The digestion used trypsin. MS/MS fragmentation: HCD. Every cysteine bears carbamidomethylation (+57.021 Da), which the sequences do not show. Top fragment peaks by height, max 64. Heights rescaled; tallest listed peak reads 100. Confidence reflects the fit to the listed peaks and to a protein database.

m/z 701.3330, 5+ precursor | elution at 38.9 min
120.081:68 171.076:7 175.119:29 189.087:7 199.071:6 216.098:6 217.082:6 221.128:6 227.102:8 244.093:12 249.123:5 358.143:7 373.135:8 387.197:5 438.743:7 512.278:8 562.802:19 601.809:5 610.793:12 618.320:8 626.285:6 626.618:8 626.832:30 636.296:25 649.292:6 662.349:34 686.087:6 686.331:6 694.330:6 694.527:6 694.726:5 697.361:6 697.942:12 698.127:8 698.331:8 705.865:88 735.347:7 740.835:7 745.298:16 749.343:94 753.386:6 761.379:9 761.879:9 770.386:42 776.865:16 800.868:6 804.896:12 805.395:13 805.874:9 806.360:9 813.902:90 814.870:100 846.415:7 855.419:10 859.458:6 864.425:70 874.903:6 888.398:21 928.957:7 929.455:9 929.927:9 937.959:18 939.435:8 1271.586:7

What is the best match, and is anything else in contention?
- NEEKEDLRGEAPEMFTSESAQTFPVRHPDR | high

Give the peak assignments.
814.870 = b14^2+ | 749.343 = b13^2+ | 813.902 = y14^2+ | 705.865 = y12^2+ | 864.425 = y15^2+ | 120.081 = imm. F | 770.386 = y13^2+ | 662.349 = y11^2+ | 626.832 = y10^2+ | 175.119 = y1 | 636.296 = b11^2+ | 888.398 = b15^2+ | 562.802 = y9^2+ | 937.959 = y16^2+ | 745.298 = b6 | 805.395 = y14-NH3^2+ | 244.093 = b2 | 804.896 = y14-H2O^2+ | 855.419 = y15-H2O^2+ | 761.879 = y13-NH3^2+ | 929.455 = y16-NH3^2+ | 761.379 = y13-H2O^2+ | 227.102 = internal-PE | 626.618 = b16^3+ isotope | 512.278 = y8^2+ | 373.135 = b3 | 618.320 = y10-NH3^2+ | 740.835 = b13-NH3^2+ | 358.143 = internal-PEM | 189.087 = internal-TS | 928.957 = y16-H2O^2+ | 171.076 = internal-TS-H2O | 438.743 = y7^2+ | 1271.586 = b11 | 217.082 = internal-SE | 199.071 = internal-SE-H2O | 859.458 = y7-NH3 | 626.285 = b16^3+ | 221.128 = internal-FT-CO | 216.098 = a2 | 249.123 = internal-FT | 387.197 = y3

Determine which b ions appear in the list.
b2, b3, b6, b11, b13, b14, b15 and b16.

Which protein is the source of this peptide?
Thrombospondin type-1 domain-containing protein 4 (THSD4, Q6ZMP0), residues 567 to 596.

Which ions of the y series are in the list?
y1, y3, y7, y8, y9, y10, y11, y12, y13, y14, y15 and y16.

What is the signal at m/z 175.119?
That's y1 at m/z 175.119, in other words the last residue (R), charge 1+.